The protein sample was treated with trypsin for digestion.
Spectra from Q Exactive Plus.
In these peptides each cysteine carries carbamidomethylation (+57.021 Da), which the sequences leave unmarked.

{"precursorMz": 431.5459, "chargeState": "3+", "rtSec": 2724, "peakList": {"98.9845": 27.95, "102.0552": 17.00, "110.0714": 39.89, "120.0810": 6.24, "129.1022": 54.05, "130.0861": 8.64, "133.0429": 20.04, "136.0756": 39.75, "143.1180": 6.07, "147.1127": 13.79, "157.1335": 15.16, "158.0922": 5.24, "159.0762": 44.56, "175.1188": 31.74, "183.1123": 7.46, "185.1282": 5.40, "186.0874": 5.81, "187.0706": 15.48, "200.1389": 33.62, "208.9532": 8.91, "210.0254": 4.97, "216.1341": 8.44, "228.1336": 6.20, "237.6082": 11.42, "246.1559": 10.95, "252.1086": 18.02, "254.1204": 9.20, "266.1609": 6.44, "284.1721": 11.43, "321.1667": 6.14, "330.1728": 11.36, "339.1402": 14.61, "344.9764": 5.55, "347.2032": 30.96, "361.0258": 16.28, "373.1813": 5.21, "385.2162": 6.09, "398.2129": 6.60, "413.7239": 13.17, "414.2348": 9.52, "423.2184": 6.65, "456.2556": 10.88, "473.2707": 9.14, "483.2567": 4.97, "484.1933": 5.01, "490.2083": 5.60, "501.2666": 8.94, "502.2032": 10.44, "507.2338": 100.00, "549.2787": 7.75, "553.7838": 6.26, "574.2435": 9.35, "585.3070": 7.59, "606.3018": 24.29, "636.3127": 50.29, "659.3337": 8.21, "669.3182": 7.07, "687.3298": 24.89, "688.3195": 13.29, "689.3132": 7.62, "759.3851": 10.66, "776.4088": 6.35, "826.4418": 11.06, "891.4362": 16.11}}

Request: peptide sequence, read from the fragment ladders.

The uncharged mass of the precursor at m/z 431.5459 (3+) is 1291.616 Da.

y ladder (C-terminus first), start = water + proton (19.018):
y1 175.1188: +156.1010 = R
y2 246.1559: +71.0371 = A
y3 347.2032: +101.0473 = T
y4 507.2338: +160.0306 = C(+57.02)
y5 606.3018: +99.0680 = V
y7 776.4088: +170.1070 = a gap, perhaps A + V, or G + L/I
y8 891.4362: +115.0274 = D
From: last y ion; to: whole peptide (MH+); difference: 401.19 = a gap (residues unknown)

We read the b series from the N-terminus, starting from a proton (1.007):
b 187.0706: +186.0633 = a gap, perhaps W, or A + D, or E + G
b 574.2435: +387.1729 = a gap (residues unknown)
b 687.3298: +113.0863 = L/I

b 187.0706 plus y 891.4362 differs from the neutral mass plus two protons by 215.12 = a gap, perhaps K + S
b 574.2435 plus y 776.4088 differs from the neutral mass plus two protons by 57.02 = G

From these steps alone: <186.0633><215.12>DGLVCTAR. L = Leu or Ile.

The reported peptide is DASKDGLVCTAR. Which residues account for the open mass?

186.0633 Da is DA, whose residues add up to 186.064.
215.12 Da is SK, whose residues add up to 215.127.
Total: 1291.619 Da calculated, 1291.616 Da from the precursor.

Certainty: very high, 99%
Explained peaks: {"507.2338": "y4", "159.0762": "a2", "175.1188": "y1", "347.2032": "y3", "687.3298": "b7", "606.3018": "y5", "133.0429": "imm. C(cam)", "891.4362": "y8", "187.0706": "b2", "330.1728": "y3-NH3", "246.1559": "y2", "759.3851": "y7-NH3", "414.2348": "internal KDGL", "574.2435": "b6", "254.1204": "y4++", "501.2666": "y9-H2O++", "659.3337": "a7", "669.3182": "b7-H2O", "776.4088": "y7", "553.7838": "y10++", "490.2083": "y4-NH3", "158.0922": "y1-NH3"}